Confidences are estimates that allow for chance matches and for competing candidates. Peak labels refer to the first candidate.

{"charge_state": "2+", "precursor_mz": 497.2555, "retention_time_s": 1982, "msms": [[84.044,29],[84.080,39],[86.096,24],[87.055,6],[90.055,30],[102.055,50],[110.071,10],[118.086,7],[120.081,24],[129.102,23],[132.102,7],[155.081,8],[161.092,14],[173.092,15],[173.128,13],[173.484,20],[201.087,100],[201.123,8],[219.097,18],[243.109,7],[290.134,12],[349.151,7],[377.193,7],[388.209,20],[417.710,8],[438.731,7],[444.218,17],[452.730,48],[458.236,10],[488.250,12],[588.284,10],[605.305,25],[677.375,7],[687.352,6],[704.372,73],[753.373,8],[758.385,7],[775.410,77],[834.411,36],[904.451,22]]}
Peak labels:
90.055: y1
219.097: y2
290.134: y3
458.236: b4
605.305: b5
704.372: b6
775.410: b7
388.209: b7^2
904.451: b8
452.730: b8^2
201.087: y2-18
687.352: b6-17
758.385: b7-17
444.218: b8-17^2
488.250: parent-18^2
243.109: internal-QN
349.151: internal-NSF
84.044: imm E-18
84.080: imm K-17
87.055: imm N
102.055: imm E
120.081: imm F
First choice: KQNSFVAEA
Confidence: firm, 99%
Formula: C43H68N12O15
Calculated monoisotopic mass: 992.4927 Da
Precursor mass error: +3.8 ppm
Intensity explained: 73%
Protein's organism: Homo sapiens
Order taken from the database: K1-S4

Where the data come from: The sample comes from Homo sapiens. HLA-I complexes from SK-N-MC/HLA-A*02:01 cells were immunoprecipitated (bb7.2 then w6/32) and acid-eluted. Peptides were fractionated on monolithic C18 RP-HPLC into pools, then analysed label-free on an Orbitrap Fusion. Experimental condition: run type: fraction series; strain: SK-N-MC expressing HLA-A*02:01; material: cells; health: Ewing sarcoma; treatment: interferon gamma; dose: 100 IU/mL; time: 24 h; extract: HLA class I peptides (bb7.2 immunoprecipitation); fraction: 2. No protease was used to prepare these peptides. These are HCD spectra acquired on Orbitrap Fusion.